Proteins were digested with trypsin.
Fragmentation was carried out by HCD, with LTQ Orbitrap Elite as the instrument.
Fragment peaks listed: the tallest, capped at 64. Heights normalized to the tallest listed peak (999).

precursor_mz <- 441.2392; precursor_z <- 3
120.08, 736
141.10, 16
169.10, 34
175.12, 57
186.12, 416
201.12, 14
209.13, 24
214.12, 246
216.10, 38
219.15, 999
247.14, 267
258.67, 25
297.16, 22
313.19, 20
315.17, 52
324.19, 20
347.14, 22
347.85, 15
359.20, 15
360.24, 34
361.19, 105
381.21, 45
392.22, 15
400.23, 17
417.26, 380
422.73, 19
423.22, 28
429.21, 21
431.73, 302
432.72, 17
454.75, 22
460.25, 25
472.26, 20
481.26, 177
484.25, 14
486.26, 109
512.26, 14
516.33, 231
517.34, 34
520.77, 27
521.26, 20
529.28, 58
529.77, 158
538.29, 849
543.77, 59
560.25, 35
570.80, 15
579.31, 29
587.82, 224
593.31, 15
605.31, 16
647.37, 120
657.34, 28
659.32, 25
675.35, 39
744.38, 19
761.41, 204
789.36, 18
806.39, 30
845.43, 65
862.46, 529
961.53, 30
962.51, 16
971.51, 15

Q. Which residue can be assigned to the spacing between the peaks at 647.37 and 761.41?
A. The residue mass of asparagine (N) is 114.04, which matches the gap of 114.04.

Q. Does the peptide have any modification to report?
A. Negative.

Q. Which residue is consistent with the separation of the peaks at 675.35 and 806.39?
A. Observed 131.04, residue mass 131.04, matched to methionine (M).

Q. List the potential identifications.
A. FVNVTNMVGGKR [99%]

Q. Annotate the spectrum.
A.
immonium F 120.08
y1 175.12
int(GK) 186.12
int(VT) 201.12
y4²⁺ 209.13
int(VN) 214.12
int(TN) 216.10
a2 219.15
b2 247.14
y5²⁺ 258.67
int(NVT-H2O) 297.16
int(VNV) 313.19
int(NVT) 315.17
y6²⁺ 324.19
int(TNM) 347.14
y10³⁺ 359.20
y3 360.24
b3 361.19
y7²⁺ 381.21
y11³⁺ 392.22
y4-NH3 400.23
y4 417.26
y8-H2O²⁺ 422.73
y8-NH3²⁺ 423.22
int(NVTN) 429.21
y8²⁺ 431.73
b4 460.25
y9-H2O²⁺ 472.26
y9²⁺ 481.26
y5 516.33
y10-H2O²⁺ 529.28
y10-NH3²⁺ 529.77
y10²⁺ 538.29
y11-NH3²⁺ 579.31
y11²⁺ 587.82
y6 647.37
b6-H2O 657.34
b6 675.35
y7-NH3 744.38
y7 761.41
b7-NH3 789.36
b7 806.39
y8-NH3 845.43
y8 862.46
y9 961.53